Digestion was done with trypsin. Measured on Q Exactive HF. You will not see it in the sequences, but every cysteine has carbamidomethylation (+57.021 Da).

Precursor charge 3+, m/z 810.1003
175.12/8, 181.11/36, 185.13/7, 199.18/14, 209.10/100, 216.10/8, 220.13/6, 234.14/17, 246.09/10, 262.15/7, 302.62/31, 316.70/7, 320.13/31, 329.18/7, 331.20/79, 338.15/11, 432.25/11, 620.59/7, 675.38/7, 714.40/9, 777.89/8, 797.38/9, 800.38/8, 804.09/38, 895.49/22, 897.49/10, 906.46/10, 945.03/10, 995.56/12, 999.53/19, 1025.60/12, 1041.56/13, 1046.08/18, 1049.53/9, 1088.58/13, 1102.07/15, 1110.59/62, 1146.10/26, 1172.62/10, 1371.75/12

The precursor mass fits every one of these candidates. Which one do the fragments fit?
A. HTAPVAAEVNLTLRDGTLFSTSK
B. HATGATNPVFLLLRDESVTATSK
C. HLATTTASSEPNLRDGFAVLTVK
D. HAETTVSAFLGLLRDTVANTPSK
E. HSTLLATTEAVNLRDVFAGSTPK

It is D, HAETTVSAFLGLLRDTVANTPSK.

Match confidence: secure, 99%
Labelled peaks:
181.11 → a(2)
209.10 → b(2)
216.10 → NT internal
234.14 → y(2)
320.13 → b(3)-H2O
331.20 → y(3)
338.15 → b(3)
432.25 → y(4)
797.38 → b(8)
804.09 → prec-H2O^3
895.49 → y(17)^2
897.49 → b(17)-H2O^2
945.03 → y(18)^2
995.56 → y(19)^2
1046.08 → y(20)^2
1088.58 → y(10)
1102.07 → y(21)-NH3^2
1110.59 → y(21)^2
1146.10 → y(22)^2
1371.75 → y(13)